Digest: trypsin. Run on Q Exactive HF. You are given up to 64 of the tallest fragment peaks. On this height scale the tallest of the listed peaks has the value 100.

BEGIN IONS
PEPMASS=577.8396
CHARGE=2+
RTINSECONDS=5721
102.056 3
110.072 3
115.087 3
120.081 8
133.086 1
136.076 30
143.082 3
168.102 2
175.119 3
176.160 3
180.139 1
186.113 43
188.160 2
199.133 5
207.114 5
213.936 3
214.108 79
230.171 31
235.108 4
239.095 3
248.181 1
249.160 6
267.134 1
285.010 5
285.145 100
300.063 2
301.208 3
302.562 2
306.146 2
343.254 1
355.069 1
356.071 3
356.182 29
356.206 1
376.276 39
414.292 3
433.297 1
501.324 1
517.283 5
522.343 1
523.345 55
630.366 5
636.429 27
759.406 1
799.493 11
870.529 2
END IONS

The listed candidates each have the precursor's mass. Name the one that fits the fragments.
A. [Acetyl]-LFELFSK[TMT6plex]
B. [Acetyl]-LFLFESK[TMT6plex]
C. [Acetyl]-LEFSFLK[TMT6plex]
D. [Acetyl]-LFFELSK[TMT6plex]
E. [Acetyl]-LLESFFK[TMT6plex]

The answer is C. Looking at matched b and y ions, we get 1 for A, 1 for B, 4 for C, 1 for D and 2 for E.

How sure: 0.85
Close rivals: [Acetyl]-LEFSLFK[TMT6plex] (prob. 0.05)
Peaks accounted for (first sequence):
102.056 imm E
120.081 imm F
230.171 intact tag
267.134 b2-H2O
285.145 b2
376.276 y1
636.429 y3
870.529 y5